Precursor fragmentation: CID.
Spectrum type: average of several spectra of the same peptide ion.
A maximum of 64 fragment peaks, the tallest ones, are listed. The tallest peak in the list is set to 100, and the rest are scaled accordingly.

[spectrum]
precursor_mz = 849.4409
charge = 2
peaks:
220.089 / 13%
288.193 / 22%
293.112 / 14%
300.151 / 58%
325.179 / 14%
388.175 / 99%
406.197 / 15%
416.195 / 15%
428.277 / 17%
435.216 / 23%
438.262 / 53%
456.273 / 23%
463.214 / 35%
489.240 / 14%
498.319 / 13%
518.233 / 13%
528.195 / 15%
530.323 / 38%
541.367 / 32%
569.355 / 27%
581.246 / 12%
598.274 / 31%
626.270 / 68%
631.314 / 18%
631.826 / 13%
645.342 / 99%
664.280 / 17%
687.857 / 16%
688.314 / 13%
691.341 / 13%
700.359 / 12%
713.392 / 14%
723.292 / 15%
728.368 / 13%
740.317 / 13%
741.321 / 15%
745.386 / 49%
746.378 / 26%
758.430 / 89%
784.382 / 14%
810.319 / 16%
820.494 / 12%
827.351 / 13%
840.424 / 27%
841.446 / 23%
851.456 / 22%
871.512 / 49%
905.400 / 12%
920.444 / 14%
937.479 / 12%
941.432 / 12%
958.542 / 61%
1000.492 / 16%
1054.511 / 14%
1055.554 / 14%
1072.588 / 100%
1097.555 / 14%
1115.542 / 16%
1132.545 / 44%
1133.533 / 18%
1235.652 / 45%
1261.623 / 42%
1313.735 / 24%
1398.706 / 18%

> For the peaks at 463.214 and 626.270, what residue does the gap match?
With a residue mass of 163.063, tyrosine (Y) matches the gap of 163.056.

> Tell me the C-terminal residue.
Arginine, i.e. R.

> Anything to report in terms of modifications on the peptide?
Negative.

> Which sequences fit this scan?
GLEYYNSLIDELLR, 0.99

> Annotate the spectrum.
y2	288.193
internal EY	293.112
b3	300.151
internal LEY-H2O	388.175
internal LEY	406.197
a4	435.216
b4	463.214
internal YYNS	528.195
y4	530.323
a5	598.274
b5	626.270
y5	645.342
y11-NH3 2+	691.341
b6-NH3	723.292
b6	740.317
y6	758.430
b7-NH3	810.319
b7	827.351
parent-H2O 2+	840.424
y7	871.512
y8	958.542
y9-NH3	1055.554
y9	1072.588
y10	1235.652
y11	1398.706